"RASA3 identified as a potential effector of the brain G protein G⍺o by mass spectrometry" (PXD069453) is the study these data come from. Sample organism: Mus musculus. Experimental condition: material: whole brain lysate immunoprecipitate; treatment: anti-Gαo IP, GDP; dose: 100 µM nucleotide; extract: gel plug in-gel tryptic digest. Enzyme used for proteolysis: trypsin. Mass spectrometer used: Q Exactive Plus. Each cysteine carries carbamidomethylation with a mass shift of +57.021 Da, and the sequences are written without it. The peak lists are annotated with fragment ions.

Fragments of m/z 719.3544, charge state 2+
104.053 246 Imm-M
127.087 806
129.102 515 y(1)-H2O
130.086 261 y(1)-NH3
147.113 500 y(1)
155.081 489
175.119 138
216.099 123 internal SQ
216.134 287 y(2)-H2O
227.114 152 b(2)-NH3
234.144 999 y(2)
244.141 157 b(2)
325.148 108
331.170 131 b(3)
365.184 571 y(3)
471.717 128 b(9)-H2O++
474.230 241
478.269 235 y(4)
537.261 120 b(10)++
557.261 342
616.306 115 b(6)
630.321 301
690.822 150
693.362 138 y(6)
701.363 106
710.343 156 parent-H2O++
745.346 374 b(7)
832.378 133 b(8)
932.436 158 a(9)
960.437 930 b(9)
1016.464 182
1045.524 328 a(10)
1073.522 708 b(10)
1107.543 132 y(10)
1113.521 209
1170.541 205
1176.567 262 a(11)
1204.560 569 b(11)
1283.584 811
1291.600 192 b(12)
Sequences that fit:
#1 SRSPSTESQLMSK (prob. 99%)
Mods: none
Intensity explained: 68%
Bond coverage: 9 of 12
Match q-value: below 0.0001
Source protein: Beta-adducin (Add2, Q9QYB8)
Neutral mass: 1436.694 Da